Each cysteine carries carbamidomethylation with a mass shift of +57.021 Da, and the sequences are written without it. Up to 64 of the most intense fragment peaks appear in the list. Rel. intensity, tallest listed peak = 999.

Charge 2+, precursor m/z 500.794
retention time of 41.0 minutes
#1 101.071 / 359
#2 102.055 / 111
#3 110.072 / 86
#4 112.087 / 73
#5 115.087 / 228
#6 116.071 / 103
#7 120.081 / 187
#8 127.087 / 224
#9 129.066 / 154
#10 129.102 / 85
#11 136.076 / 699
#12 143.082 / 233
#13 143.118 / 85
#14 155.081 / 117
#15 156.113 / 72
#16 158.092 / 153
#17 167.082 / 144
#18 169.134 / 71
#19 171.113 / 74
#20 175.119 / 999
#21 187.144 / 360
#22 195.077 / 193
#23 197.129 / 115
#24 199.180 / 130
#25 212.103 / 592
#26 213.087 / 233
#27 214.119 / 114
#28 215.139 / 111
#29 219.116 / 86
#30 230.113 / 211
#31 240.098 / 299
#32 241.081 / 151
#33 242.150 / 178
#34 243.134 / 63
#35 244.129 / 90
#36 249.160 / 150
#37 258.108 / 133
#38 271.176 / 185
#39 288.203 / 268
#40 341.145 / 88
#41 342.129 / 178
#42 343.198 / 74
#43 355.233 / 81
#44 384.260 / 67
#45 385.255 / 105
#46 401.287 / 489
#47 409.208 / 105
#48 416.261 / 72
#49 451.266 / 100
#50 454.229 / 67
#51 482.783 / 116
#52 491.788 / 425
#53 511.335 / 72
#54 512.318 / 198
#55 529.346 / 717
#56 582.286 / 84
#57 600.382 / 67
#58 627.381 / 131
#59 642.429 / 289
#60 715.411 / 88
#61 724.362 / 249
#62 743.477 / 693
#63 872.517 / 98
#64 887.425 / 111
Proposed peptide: QETLQLIR
Probability: 99%
Formula: C43H77N13O14 | Calculated mass: 999.5713 Da | Backbone bonds with an ion: 7 of 7 | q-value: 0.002 | Taxon: Synechococcus elongatus | Precursor neutral mass: 999.573 Da | Termini: one end was not made by the enzyme
Annotation: y(1) at 175.119, y(2) at 288.203, y(3) at 401.287, y(4) at 529.346, y(5) at 642.429, y(6) at 743.477, y(7) at 872.517, b(2) at 258.108, y(1)-NH3 at 158.092, y(2)-NH3 at 271.176, y(3)-NH3 at 384.260, y(4)-H2O at 511.335, y(4)-NH3 at 512.318, b(2)-H2O at 240.098, b(2)-NH3 at 241.081, b(3)-H2O at 341.145, b(3)-NH3 at 342.129, b(4)-H2O at 454.229, b(5)-H2O at 582.286, a(1) at 101.071, a(2) at 230.113, prec-H2O++ at 491.788, TL-CO internal at 187.144, TL-H2O internal at 197.129, TL internal at 215.139, LQ internal at 242.150, TLQ internal at 343.198, LQL internal at 355.233, E immonium at 102.055, R-NH3 immonium at 112.087

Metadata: Sample source (organism): Synechococcus elongatus PCC 7942 = FACHB-805. The peptides come from proteins digested with trypsin. The measurements were made on Q Exactive.